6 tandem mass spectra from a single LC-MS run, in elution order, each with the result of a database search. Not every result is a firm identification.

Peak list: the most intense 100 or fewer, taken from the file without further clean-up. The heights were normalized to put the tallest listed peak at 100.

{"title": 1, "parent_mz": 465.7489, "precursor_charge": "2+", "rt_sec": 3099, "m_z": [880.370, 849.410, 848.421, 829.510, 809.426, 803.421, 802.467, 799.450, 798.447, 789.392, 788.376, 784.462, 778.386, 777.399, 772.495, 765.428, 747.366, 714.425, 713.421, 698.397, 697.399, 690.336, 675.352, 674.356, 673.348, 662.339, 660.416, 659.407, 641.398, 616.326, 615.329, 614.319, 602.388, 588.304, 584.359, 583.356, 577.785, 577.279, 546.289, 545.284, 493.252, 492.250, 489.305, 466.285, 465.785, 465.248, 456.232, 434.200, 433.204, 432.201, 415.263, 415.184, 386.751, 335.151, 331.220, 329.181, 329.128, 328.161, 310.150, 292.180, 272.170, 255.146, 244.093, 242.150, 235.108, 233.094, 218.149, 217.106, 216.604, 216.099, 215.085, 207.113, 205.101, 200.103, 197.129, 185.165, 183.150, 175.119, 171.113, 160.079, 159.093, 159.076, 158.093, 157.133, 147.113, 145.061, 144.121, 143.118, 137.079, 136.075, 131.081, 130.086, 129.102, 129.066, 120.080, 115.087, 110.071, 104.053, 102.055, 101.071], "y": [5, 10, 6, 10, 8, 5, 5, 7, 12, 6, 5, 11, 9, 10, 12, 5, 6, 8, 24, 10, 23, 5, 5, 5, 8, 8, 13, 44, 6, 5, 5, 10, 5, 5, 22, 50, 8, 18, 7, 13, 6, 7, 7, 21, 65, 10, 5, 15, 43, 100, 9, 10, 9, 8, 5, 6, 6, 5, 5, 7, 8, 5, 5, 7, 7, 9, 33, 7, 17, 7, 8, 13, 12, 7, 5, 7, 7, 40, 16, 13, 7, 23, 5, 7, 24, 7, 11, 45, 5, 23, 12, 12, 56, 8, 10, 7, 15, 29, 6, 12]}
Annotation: {"104.053": "imm M", "158.093": "y(1)-NH3", "175.119": "y(1)", "205.101": "a(2)", "215.085": "b(2)-H2O", "233.094": "b(2)", "255.146": "y(2)-NH3", "272.170": "y(2)", "292.180": "y(5) 2+", "329.128": "b(3)-H2O", "465.248": "parent 2+", "583.356": "y(5)", "584.359": "y(5) 13C", "697.399": "y(6)", "698.397": "y(6) 13C", "798.447": "y(7)", "799.450": "y(7) 13C"}
ID: MTNPTLPR via the M+1 peak
Match confidence: firm, 98%
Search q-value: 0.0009
Precursor neutral mass: 929.483 Da (M+1 peak)

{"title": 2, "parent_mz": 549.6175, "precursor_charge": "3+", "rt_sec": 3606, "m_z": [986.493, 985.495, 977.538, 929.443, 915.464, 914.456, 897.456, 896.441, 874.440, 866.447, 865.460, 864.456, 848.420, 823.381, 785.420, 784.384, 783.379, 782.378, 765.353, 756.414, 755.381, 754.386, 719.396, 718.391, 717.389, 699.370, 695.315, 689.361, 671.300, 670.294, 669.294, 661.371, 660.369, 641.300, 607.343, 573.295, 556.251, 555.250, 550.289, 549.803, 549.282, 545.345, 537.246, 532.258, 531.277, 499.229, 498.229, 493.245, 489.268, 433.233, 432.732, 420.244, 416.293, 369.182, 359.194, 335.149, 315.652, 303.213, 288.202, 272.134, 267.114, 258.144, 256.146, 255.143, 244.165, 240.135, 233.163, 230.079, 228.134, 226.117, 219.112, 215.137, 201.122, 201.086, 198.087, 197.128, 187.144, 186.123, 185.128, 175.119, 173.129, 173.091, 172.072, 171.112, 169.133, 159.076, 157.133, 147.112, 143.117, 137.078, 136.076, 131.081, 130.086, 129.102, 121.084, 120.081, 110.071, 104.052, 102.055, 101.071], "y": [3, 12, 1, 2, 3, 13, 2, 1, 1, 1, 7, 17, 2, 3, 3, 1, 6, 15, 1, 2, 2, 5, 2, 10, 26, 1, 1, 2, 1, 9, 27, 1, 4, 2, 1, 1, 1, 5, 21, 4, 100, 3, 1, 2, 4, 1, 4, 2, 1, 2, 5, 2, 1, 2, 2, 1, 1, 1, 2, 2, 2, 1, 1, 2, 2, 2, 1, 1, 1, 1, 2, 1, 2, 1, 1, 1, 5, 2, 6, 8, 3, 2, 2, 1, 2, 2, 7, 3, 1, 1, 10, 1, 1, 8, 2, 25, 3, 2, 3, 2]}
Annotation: {"102.055": "imm E", "120.081": "imm F", "121.084": "imm F 13C", "172.072": "internal GN", "175.119": "y(1)", "228.134": "internal NL", "272.134": "b(2)", "303.213": "y(2)", "335.149": "b(6) 2+", "359.194": "y(6) 2+", "369.182": "b(3)", "416.293": "y(3)", "432.732": "y(7) 2+", "433.233": "y(7) 2+ 13C", "489.268": "y(8) 2+", "498.229": "b(4)", "499.229": "b(4) 13C", "537.246": "b(5)-H2O", "545.345": "y(4)", "549.282": "parent 3+", "555.250": "b(5)", "556.251": "b(5) 13C", "641.300": "a(6)", "660.369": "y(5)", "661.371": "y(5) 13C", "669.294": "b(6)", "670.294": "b(6) 13C", "671.300": "b(6) 13C2", "699.370": "y(6)-H2O", "717.389": "y(6)", "718.391": "y(6) 13C", "719.396": "y(6) 13C2", "754.386": "a(7)", "765.353": "b(7)-NH3", "782.378": "b(7)", "783.379": "b(7) 13C", "784.384": "b(7) 13C2", "864.456": "y(7)", "865.460": "y(7) 13C", "929.443": "b(8)", "977.538": "y(8)"}
ID: RDPEGNLFGDELKR via the M+1 peak
Match confidence: firm, 99%
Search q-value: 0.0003
Precursor neutral mass: 1645.831 Da (M+1 peak)

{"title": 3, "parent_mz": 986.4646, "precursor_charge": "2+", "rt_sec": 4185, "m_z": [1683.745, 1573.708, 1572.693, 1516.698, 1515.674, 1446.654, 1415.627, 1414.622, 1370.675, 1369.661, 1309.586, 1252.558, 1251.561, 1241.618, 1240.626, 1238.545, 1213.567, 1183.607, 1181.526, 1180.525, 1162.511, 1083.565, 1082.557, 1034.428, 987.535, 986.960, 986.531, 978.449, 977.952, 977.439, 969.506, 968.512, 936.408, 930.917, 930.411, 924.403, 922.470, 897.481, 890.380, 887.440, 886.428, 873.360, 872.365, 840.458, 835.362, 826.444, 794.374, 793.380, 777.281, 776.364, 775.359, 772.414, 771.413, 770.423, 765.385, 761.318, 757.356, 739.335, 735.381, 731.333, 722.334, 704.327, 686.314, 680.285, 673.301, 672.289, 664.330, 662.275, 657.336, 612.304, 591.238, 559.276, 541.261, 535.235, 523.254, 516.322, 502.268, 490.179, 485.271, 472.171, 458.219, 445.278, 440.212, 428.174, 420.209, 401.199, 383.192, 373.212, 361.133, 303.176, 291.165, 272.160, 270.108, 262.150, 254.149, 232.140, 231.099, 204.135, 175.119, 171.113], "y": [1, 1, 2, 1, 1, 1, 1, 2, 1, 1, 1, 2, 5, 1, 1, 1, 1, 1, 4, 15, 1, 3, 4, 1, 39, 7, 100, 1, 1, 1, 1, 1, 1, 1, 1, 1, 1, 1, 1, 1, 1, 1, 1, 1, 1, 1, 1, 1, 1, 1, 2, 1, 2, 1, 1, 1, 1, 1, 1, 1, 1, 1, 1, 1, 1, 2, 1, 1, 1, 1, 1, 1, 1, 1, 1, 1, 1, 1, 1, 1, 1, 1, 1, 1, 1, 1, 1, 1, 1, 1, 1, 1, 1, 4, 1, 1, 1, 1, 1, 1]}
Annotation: {"175.119": "y(1)", "232.140": "y(2)", "303.176": "y(3)", "361.133": "b(4)", "472.171": "b(5)-H2O", "490.179": "b(5)", "612.304": "y(13)-NH3 2+", "771.413": "y(8)", "772.414": "y(8) 13C", "872.365": "b(9)-H2O", "886.428": "y(9)", "890.380": "b(9)", "977.952": "parent-NH3 2+", "978.449": "parent-NH3 2+ 13C", "1082.557": "y(11)", "1083.565": "y(11) 13C", "1183.607": "y(12)", "1240.626": "y(13)", "1241.618": "y(13) 13C", "1369.661": "y(14)", "1370.675": "y(14) 13C"}
ID: GSDTEIEGTPVN[+0.9840]GPQSVAGR
Match confidence: firm, 99%
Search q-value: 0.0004
Precursor neutral mass: 1970.915 Da

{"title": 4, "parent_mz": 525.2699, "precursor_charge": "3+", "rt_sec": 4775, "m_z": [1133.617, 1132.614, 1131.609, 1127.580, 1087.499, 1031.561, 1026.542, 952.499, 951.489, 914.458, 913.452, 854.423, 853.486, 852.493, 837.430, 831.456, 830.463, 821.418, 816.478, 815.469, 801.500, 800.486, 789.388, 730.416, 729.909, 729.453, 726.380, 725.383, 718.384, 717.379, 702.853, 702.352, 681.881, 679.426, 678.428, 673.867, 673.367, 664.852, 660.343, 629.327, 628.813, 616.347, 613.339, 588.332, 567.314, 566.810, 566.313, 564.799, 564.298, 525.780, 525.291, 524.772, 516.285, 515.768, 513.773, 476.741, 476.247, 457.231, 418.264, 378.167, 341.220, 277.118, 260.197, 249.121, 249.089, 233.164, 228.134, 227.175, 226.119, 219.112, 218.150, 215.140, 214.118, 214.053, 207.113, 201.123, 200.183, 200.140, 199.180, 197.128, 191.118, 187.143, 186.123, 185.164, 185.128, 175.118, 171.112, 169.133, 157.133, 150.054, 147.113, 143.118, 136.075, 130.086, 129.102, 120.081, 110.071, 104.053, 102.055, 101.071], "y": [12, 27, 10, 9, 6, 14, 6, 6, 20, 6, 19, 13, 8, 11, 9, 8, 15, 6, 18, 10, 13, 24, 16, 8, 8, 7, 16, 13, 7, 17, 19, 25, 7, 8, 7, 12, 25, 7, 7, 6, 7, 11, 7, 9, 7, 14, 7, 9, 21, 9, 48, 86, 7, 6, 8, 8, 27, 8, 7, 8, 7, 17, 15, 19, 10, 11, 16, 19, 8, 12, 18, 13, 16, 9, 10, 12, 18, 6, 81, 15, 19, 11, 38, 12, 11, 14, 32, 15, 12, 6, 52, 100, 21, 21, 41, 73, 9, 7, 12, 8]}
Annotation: {"102.055": "imm E", "104.053": "imm M", "110.071": "imm H", "120.081": "imm F", "129.102": "y(1)-H2O", "130.086": "y(1)-NH3", "143.118": "a(2)", "147.113": "y(1)", "171.112": "b(2)", "200.140": "y(2)-H2O", "201.123": "y(2)-NH3", "218.150": "y(2)", "378.167": "internal FET", "457.231": "y(8) 2+", "513.773": "y(9) 2+", "564.298": "y(10) 2+", "564.799": "y(10) 2+ 13C", "588.332": "y(5)", "628.813": "y(11) 2+", "702.352": "y(12) 2+", "702.853": "y(12) 2+ 13C", "725.383": "y(6)", "913.452": "y(8)", "914.458": "y(8) 13C", "1026.542": "y(9)", "1127.580": "y(10)"}
ID: AVFETLGMHD[+57.0215]VVAK
Match confidence: tentative, 40%
Lower-ranked matches: AVFETLGMH[+57.0215]DVVAK [speculative, 35%]; another sequence or form [speculative, 25%]
The peaks do not settle the modification site.
Precursor neutral mass: 1572.788 Da

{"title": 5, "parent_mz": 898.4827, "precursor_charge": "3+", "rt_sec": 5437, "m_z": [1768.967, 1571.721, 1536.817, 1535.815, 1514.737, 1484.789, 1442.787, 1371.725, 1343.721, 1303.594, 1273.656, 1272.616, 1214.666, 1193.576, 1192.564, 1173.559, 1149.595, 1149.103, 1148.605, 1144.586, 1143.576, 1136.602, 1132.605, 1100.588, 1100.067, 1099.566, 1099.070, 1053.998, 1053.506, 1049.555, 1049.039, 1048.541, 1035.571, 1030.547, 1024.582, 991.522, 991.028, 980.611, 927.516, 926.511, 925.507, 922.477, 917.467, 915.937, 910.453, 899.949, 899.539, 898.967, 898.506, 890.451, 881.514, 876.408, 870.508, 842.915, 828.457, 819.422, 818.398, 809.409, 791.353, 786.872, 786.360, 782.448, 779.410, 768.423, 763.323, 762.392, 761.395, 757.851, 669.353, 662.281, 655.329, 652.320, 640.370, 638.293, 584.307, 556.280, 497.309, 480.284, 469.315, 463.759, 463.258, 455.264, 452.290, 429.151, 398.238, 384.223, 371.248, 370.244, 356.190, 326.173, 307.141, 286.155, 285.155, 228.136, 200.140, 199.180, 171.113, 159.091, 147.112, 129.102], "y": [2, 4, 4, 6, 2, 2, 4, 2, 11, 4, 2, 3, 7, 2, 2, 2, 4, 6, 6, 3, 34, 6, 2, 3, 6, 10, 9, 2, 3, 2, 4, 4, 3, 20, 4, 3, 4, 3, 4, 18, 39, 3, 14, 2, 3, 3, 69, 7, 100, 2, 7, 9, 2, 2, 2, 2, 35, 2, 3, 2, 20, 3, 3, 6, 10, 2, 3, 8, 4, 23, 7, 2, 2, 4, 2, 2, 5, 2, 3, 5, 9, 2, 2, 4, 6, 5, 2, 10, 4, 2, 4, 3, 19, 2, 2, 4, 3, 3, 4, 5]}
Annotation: {"129.102": "y(1)-H2O", "147.112": "y(1)", "159.091": "imm W", "171.113": "b(2)", "285.155": "b(3)", "286.155": "b(3) 13C", "326.173": "internal PVE", "370.244": "a(4)", "371.248": "a(4) 13C", "384.223": "internal GNIV", "398.238": "b(4)", "463.258": "y(9) 2+", "463.759": "y(9) 2+ 13C", "469.315": "a(5)", "480.284": "b(5)-NH3", "497.309": "b(5)", "669.353": "b(13)-NH3 2+", "768.423": "y(14) 2+", "828.457": "y(8)", "925.507": "y(9)", "926.511": "y(9) 13C", "927.516": "y(9) 13C2", "991.028": "y(18) 2+", "991.522": "y(18) 2+ 13C", "1024.582": "y(10)", "1048.541": "y(19) 2+", "1049.039": "y(19) 2+ 13C", "1099.070": "y(20) 2+", "1099.566": "y(20) 2+ 13C", "1100.067": "y(20) 2+ 13C2", "1148.605": "y(21) 2+", "1149.103": "y(21) 2+ 13C", "1149.595": "y(21) 2+ 13C2", "1535.815": "y(14)", "1536.817": "y(14) 13C"}
ID: IGNIVTN[+0.9840]GPYKPVEWVPGSHVTTVK
Match confidence: firm, 99%
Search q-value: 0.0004
Precursor neutral mass: 2692.426 Da

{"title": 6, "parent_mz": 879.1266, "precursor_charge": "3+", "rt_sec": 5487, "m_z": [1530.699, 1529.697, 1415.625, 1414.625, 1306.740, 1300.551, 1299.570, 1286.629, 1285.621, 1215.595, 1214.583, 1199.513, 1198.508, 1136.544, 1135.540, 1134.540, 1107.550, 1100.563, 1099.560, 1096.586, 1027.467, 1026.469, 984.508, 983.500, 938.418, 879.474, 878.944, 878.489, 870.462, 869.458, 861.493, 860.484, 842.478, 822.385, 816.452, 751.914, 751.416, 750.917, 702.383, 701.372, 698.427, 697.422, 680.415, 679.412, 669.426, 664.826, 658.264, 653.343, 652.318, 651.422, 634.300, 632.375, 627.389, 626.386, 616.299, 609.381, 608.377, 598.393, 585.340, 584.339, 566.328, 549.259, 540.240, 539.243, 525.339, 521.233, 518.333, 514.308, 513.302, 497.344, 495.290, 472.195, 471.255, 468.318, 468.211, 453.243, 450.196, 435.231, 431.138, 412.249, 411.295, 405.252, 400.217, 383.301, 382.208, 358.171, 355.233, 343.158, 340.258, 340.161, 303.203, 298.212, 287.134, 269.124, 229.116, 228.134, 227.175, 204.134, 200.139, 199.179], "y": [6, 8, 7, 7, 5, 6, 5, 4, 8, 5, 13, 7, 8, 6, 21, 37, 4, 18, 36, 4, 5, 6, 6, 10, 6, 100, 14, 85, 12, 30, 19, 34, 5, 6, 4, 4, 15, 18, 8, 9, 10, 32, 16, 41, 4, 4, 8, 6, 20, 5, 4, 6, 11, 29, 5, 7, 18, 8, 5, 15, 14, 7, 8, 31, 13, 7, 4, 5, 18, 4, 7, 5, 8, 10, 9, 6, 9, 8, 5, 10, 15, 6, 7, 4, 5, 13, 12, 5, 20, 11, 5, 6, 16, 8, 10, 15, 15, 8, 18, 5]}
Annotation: {"435.231": "y(9) 2+", "616.299": "b(12) 2+", "664.826": "b(13) 2+", "701.372": "y(7)", "750.917": "y(15) 2+", "751.416": "y(15) 2+ 13C", "751.914": "y(15) 2+ 13C2", "869.458": "y(9)", "870.462": "y(9) 13C", "938.418": "b(9)", "983.500": "y(10)", "984.508": "y(10) 13C", "1096.586": "y(11)", "1134.540": "b(11)", "1135.540": "b(11) 13C", "1136.544": "b(11) 13C2", "1306.740": "y(13)"}
ID: STLDGPEHTPVPPPILNPAGGANQVR via the M+1 peak
Match confidence: fair, 65%
Lower-ranked matches: SSLEGPEHTPVPPPILNPAGGANQVR via the M+1 peak [speculative, 25%]
More than one peptide fits the precursor and some of the fragments.
Precursor neutral mass: 2634.358 Da (M+1 peak)

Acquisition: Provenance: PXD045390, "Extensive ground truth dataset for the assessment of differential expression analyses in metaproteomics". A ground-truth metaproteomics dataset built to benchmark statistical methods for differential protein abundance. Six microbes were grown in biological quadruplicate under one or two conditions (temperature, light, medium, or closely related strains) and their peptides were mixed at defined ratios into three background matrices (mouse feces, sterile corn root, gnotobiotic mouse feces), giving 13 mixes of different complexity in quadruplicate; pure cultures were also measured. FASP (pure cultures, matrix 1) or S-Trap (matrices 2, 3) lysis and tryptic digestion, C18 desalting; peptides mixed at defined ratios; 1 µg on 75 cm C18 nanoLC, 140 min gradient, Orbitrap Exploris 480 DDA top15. Protease used: trypsin. Spectra were acquired by HCD fragmentation; the instrument was Orbitrap Exploris 480.